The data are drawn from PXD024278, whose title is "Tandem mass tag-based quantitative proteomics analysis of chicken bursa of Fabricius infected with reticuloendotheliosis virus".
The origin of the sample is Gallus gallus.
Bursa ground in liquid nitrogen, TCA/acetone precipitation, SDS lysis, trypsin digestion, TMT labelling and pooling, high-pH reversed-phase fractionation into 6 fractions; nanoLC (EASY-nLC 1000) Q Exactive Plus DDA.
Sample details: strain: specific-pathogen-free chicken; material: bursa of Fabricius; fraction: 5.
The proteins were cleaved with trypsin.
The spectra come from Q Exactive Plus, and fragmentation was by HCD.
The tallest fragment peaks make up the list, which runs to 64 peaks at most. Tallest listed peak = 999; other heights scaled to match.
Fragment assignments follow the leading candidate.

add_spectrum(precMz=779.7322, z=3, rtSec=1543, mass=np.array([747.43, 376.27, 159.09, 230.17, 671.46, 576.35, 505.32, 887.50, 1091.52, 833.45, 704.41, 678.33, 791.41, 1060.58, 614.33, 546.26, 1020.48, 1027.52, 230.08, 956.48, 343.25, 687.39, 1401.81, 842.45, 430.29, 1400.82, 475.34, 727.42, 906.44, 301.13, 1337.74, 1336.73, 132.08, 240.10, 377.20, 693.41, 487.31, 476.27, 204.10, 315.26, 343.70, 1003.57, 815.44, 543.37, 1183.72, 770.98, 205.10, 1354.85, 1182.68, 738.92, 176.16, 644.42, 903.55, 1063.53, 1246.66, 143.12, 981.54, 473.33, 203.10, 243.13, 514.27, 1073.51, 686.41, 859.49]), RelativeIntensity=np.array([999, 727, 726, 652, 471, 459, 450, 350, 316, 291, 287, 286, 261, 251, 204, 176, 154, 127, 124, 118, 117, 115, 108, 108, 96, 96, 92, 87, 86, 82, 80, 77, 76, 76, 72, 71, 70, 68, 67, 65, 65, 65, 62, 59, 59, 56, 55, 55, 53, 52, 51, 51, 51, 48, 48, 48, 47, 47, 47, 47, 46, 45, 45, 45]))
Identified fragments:
- 159.09: imm(W)
- 230.08: internal N(deam)N
- 230.17: tag ion
- 243.13: internal LE
- 301.13: internal WGG
- 343.70: y4-H2O^2
- 376.27: y1
- 377.20: b1
- 476.27: b2
- 487.31: y2-H2O
- 505.32: y2
- 576.35: y3
- 614.33: b4-CH4SO
- 678.33: b4
- 686.41: y4-H2O
- 687.39: y4-NH3
- 704.41: y4
- 727.42: b5-CH4SO
- 791.41: b5
- 815.44: y5-H2O
- 833.45: y5
- 842.45: b6-CH4SO
- 906.44: b6
- 956.48: b7-CH4SO
- 1020.48: b7
- 1027.52: b8-CH4SO
- 1060.58: y8
- 1063.53: a8
- 1073.51: b8-H2O
- 1091.52: b8
- 1246.66: y9
Suggested sequence: (tmt)-M(ox)VSDIN(deam)NAWGGLEQAEK(tmt), 95%
Elemental formula: C95[13C]8H163N23[15N]2O34S; Theoretical neutral mass: 2336.1724 Da; Intensity explained: 62%; Cleavages seen: 13 of 16; From protein: Alpha-actinin-1 (ACTN1, P05094); Species: Gallus gallus; Precursor neutral mass: 2336.175 Da